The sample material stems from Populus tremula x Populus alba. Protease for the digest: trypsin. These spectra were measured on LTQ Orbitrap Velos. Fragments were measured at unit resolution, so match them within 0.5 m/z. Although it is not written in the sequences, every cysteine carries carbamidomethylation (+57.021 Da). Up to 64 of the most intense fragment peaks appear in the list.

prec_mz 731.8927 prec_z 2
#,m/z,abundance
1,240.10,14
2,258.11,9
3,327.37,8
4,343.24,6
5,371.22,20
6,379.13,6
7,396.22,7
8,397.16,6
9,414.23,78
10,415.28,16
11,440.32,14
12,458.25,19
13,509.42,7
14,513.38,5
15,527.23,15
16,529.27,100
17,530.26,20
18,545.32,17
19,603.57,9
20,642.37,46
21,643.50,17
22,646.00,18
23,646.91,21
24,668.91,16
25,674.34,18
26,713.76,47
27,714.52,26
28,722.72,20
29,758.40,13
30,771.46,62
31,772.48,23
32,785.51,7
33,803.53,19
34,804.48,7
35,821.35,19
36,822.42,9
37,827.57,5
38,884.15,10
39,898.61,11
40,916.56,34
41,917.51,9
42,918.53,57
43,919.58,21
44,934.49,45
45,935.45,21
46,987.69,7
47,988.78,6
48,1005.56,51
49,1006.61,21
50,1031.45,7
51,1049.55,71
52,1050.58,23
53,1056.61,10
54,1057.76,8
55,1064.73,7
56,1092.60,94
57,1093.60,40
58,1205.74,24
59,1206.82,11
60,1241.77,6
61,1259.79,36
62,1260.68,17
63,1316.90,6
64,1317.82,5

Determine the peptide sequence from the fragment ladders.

A neutral mass of 1461.771 Da follows from the precursor at m/z 731.8927 with charge 2+.

y ions read from the C-terminal end; the starting point is water plus a proton (19.018):
y(n) 414.23: +395.21 = a gap, left open
y(n) 529.27: +115.04 = D
y(n) 642.37: +113.10 = L/I
y(n) 771.46: +129.09 = E
y(n) 918.53: +147.07 = F
y(n) 1005.56: +87.03 = S
y(n) 1092.60: +87.04 = S
y(n) 1205.74: +113.14 = L/I
From: last y ion; to: whole peptide (MH+); difference: 257.04 = a gap that may be A + W, or C(+57.02) + P, or E + K/Q, or R + T (this step gives no order)

b series, N-terminal residue first, counted from a proton (1.007):
b(n) 258.11: +257.10 = a gap that may be A + W, or C(+57.02) + P, or E + K/Q, or R + T (this step gives no order)
b(n) 371.22: +113.11 = L/I
b(n) 458.25: +87.03 = S
b(n) 545.32: +87.07 = S
b(n) 821.35: +276.03 = a gap that may be E + F, or E + M(+15.99), or L/I + Y (this step gives no order)
b(n) 934.49: +113.14 = L/I
b(n) 1049.55: +115.06 = D
b(n) 1259.79: +210.24 = a gap that may be L/I + P (this step gives no order)
b(n) 1316.90: +57.11 = G
Gap from the last b ion to MH+ - H2O: 127.87 = K/Q

From these steps alone: {257.10}LSSFELD{210.24}G(K/Q). L is written for L/I.

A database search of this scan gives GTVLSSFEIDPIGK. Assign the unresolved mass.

257.10 = GTV (calculated 257.138)
210.24 = PI (calculated 210.137)
Calculated mass 1461.772 Da; observed 1461.771 Da.

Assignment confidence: 0.99
Explained peaks:
240.10 → b3-H2O
258.11 → b3
343.24 → a4
371.22 → b4
396.22 → y4-H2O
414.23 → y4
415.28 → y4 13C
440.32 → b5-H2O
458.25 → b5
527.23 → b6-H2O
529.27 → y5
530.26 → y5 13C
545.32 → b6
603.57 → y11^2
642.37 → y6
643.50 → y6 13C
674.34 → b7-H2O
771.46 → y7
772.48 → y7 13C
821.35 → b8
822.42 → b8 13C
916.56 → b9-H2O
917.51 → b9-H2O 13C
918.53 → y8
919.58 → y8 13C
934.49 → b9
935.45 → b9 13C
987.69 → y9-H2O
988.78 → y9-H2O 13C
1005.56 → y9
1006.61 → y9 13C
1031.45 → b10-H2O
1049.55 → b10
1050.58 → b10 13C
1092.60 → y10
1093.60 → y10 13C
1205.74 → y11
1206.82 → y11 13C
1241.77 → b12-H2O
1259.79 → b12
1260.68 → b12 13C
1316.90 → b13
1317.82 → b13 13C